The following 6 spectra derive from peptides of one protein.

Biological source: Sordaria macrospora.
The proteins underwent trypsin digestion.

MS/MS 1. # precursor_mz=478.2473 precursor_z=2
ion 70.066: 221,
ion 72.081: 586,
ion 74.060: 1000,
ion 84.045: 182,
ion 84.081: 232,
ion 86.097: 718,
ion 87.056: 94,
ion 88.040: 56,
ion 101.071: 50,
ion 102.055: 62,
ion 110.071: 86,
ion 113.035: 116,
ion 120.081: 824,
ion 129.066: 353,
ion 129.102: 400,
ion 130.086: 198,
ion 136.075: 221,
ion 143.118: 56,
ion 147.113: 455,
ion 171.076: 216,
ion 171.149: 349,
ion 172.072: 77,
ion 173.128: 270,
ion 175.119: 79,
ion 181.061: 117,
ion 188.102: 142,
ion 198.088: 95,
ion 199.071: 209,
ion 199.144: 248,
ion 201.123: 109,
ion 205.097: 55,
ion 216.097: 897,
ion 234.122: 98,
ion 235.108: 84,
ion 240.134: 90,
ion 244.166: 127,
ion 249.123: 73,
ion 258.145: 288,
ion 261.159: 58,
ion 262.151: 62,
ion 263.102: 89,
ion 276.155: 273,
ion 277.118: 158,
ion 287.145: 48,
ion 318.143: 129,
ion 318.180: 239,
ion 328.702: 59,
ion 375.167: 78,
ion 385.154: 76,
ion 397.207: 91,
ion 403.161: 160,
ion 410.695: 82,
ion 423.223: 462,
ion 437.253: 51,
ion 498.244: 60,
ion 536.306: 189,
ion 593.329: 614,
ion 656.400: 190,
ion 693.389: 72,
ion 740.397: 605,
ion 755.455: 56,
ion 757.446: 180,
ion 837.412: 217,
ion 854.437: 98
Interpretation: TNFGLFEK, 0.99
Fragment matches:
74.060,a1
84.045,imm. E-H2O
84.081,imm. K-NH3
86.097,imm. L/I
87.056,imm. N
102.055,imm. E
120.081,imm. F
129.102,y1-H2O
130.086,y1-NH3
147.113,y1
188.102,a2
198.088,b2-H2O
199.071,b2-NH3
205.097,int(FG)
216.097,b2
249.123,int(FE-CO)
258.145,y2-H2O
261.159,int(LF)
276.155,y2
277.118,int(FE)
318.180,int(FGL)
403.161,b4-NH3
423.223,y3
536.306,y4
593.329,y5
740.397,y6
837.412,y7-NH3
854.437,y7

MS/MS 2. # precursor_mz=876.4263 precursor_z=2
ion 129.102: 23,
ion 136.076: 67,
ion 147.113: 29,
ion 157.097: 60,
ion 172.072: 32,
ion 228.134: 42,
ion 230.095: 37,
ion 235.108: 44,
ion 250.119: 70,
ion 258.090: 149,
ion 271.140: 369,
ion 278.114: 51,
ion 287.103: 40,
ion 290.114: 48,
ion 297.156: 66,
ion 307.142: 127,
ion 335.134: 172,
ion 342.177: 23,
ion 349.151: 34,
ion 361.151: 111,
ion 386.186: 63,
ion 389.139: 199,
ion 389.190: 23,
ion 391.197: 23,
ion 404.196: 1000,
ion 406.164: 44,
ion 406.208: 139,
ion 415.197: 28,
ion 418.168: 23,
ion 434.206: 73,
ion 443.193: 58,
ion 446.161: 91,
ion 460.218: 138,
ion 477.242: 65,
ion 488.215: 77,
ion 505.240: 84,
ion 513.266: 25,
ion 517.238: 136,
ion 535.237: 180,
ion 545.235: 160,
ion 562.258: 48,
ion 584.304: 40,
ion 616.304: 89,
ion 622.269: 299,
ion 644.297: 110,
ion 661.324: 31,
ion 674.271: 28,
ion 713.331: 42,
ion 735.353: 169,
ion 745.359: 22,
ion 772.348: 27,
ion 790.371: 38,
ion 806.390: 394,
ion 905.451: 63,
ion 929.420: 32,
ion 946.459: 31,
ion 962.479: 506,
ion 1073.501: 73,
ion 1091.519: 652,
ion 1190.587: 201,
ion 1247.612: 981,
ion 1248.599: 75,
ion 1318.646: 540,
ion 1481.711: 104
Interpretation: VGNYAGVEGVALSMPC(cam)K, 0.99
Fragment matches:
129.102,a2
136.076,imm. Y
147.113,y1
157.097,b2
172.072,int(GN)
228.134,int(AGV)
230.095,int(PC(cam)-CO)
235.108,int(YA)
250.119,int(NY-CO)
258.090,int(PC(cam))
271.140,b3
278.114,int(NY)
290.114,y2-NH3
307.142,y2
335.134,int(GNY)
349.151,int(NYA)
386.186,y3-H2O
391.197,int(YAGV)
404.196,y3
406.208,a4
434.206,b4
477.242,a5
488.215,b5-NH3
505.240,b5
535.237,y4
545.235,b6-NH3
562.258,b6
622.269,y5
644.297,b7-NH3
661.324,b7
735.353,y6
790.371,b8
806.390,y7
905.451,y8
946.459,b10
962.479,y9
1073.501,y10-H2O
1091.519,y10
1190.587,y11
1247.612,y12
1318.646,y13
1481.711,y14

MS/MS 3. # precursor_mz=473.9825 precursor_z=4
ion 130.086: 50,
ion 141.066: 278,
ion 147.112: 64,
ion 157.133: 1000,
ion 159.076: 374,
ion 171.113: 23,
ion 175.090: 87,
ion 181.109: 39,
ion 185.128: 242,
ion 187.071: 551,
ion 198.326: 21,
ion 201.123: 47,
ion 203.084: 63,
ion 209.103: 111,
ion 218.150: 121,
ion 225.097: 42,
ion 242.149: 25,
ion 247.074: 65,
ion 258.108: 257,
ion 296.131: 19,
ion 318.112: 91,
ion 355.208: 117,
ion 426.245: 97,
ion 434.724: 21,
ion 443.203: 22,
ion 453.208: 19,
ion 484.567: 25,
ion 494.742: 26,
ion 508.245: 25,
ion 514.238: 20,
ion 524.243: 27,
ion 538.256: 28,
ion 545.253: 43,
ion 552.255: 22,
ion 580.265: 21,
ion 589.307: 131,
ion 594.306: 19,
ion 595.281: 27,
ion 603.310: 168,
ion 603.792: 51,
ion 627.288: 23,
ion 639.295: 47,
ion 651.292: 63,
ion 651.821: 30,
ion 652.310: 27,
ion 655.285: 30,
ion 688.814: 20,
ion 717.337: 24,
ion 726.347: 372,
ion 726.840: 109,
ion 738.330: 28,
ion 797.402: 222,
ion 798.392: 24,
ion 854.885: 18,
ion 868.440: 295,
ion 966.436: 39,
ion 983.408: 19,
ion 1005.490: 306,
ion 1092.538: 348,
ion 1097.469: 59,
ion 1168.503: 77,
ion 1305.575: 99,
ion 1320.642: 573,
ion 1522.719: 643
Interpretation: ALGEAMDLSHAAHYAHAK, 0.99
Fragment matches:
130.086,y1-NH3
147.112,y1
157.133,a2
159.076,int(GE-CO)
171.113,int(LG)
175.090,int(AM-CO)
181.109,int(HA-CO)
185.128,b2
187.071,int(GE)
201.123,y2-NH3
203.084,int(AM)
209.103,int(HA)
218.150,y2
225.097,int(SH)
242.149,b3
247.074,int(MD)
258.108,int(GEA)
318.112,int(AMD)
355.208,y3
426.245,y4
434.724,y8^2+
443.203,int(AAHY)
453.208,int(DLSH)
484.567,y13^3+
494.742,y9-NH3^2+
508.245,y14^3+
538.256,y10-NH3^2+
589.307,y5
594.306,y11-H2O^2+
603.310,y11^2+
651.821,y12-H2O^2+
652.310,y12-NH3^2+
717.337,y13-H2O^2+
726.347,y13^2+
797.402,y7
854.885,y16^2+
868.440,y8
1005.490,y9
1092.538,y10
1320.642,y12
1522.719,y14

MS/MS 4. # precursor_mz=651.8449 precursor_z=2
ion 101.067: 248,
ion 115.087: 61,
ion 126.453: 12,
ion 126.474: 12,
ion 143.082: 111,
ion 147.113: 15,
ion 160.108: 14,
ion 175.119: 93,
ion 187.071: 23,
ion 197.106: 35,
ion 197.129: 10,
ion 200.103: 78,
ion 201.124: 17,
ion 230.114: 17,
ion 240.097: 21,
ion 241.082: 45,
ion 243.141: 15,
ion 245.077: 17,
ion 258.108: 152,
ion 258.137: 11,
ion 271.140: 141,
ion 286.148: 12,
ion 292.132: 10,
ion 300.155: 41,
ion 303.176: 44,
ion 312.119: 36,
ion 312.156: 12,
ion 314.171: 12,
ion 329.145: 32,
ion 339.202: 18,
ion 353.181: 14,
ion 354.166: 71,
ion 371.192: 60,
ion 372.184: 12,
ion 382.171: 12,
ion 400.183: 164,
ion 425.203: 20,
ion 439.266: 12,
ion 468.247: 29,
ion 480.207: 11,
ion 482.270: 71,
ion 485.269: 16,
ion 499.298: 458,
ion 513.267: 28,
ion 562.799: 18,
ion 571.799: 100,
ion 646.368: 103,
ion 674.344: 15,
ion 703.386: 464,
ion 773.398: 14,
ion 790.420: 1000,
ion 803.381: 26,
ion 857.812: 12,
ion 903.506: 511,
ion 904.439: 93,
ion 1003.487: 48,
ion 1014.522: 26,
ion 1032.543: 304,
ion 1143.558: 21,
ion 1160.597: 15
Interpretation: AAQELSGFPVQR, 0.99
Fragment matches:
115.087,a2
143.082,b2
175.119,y1
197.129,int(PV)
200.103,int(AQ)
201.124,int(LS)
230.114,int(QE-CO)
240.097,int(QE-H2O)
243.141,a3
258.108,int(QE)
271.140,b3
286.148,y2-NH3
303.176,y2
329.145,int(AQE)
353.181,int(QEL-H2O)
371.192,int(QEL)
372.184,a4
382.171,b4-H2O
400.183,b4
482.270,y4-NH3
485.269,a5
499.298,y4
513.267,b5
571.799,y10-H2O^2+
646.368,y5
703.386,y6
773.398,y7-NH3
790.420,y7
903.506,y8
1014.522,y9-H2O
1032.543,y9
1160.597,y10

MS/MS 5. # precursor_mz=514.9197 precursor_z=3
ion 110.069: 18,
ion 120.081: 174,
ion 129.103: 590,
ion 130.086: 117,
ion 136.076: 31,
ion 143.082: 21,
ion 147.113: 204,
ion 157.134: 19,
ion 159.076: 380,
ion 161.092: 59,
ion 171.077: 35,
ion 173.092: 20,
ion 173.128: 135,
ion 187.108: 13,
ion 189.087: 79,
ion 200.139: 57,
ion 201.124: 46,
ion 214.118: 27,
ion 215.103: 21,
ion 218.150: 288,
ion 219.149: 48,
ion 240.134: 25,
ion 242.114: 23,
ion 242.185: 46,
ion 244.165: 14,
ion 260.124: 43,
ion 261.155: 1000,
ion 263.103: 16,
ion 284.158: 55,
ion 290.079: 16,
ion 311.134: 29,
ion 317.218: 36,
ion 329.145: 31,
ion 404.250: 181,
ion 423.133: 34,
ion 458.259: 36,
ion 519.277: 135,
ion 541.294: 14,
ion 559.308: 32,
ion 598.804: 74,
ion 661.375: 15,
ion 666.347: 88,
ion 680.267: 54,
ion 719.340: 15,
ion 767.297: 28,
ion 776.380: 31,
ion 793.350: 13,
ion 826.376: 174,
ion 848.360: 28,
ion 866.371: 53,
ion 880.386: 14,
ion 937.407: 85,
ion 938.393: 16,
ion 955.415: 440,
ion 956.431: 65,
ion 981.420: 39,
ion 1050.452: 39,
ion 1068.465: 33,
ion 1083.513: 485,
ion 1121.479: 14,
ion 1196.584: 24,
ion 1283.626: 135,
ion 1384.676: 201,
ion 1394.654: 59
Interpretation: SATSIKEC(cam)FDSVAK, 0.99
Fragment matches:
120.081,imm. F
129.103,y1-H2O
130.086,y1-NH3
147.113,y1
159.076,b2
161.092,int(TS-CO)
171.077,int(TS-H2O)
173.092,int(AT)
187.108,int(SV)
189.087,int(TS)
200.139,y2-H2O
201.124,y2-NH3
218.150,y2
242.114,b3-H2O
242.185,int(IK)
260.124,b3
263.103,int(FD)
290.079,int(EC(cam))
317.218,y3
329.145,b4-H2O
404.250,y4
423.133,int(C(cam)FD)
458.259,int(SIKE)
519.277,y5
598.804,y10^2+
666.347,y6
826.376,y7
937.407,y8-H2O
938.393,y8-NH3
955.415,y8
1083.513,y9
1283.626,y11
1384.676,y12

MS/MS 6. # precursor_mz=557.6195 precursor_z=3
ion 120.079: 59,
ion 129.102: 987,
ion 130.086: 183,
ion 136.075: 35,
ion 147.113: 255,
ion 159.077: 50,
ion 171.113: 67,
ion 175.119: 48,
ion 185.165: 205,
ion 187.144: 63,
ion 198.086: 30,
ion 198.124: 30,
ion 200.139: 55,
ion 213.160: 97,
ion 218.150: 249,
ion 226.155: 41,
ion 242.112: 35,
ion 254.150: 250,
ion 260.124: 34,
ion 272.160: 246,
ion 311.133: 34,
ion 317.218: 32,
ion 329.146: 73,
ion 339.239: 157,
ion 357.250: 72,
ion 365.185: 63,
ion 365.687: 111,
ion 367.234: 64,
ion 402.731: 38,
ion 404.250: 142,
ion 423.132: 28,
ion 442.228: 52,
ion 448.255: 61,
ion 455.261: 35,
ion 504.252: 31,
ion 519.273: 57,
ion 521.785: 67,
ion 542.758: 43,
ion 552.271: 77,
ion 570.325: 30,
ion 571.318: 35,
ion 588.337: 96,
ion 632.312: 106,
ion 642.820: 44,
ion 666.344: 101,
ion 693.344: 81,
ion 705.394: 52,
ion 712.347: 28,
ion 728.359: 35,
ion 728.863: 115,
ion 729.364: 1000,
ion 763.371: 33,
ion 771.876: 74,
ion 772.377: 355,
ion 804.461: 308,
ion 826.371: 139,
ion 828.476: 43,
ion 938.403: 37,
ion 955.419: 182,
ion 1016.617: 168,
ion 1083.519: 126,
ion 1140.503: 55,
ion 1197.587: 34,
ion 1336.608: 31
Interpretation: KSATSIKEC(cam)FDSVAK, 0.99
Fragment matches:
120.079,imm. F
129.102,y1-H2O
130.086,y1-NH3
147.113,y1
198.124,b2-H2O
200.139,y2-H2O
218.150,y2
242.112,int(SAT-H2O)
260.124,int(SAT)
317.218,y3
404.250,y4
423.132,int(C(cam)FD)
519.273,y5
570.325,b6-H2O
588.337,b6
666.344,y6
728.359,y13^2+
771.876,y14^2+
826.371,y7
955.419,y8
1083.519,y9
1336.608,b12-H2O
Probable second peptide in the scan: LGTIPGAGGSQR, charge 2, m/z 557.30; its peaks: b2 171.113, y1 175.119, b3 272.160, y5 504.252, y7 632.312, y8 729.364

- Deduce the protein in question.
  L-lactate dehydrogenase (SMACR_01412, A0A8S8ZVU1).

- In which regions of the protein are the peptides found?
  ALGEAMDLSHAAHYAHAK (52-69), TNFGLFEK (104-111), AAQELSGFPVQR (138-149), VGNYAGVEGVALSMPCK (268-284), KSATSIKECFDSVAK (308-322), SATSIKECFDSVAK (309-322).

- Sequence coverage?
  They account for 70 of the protein's 324 residues (22%).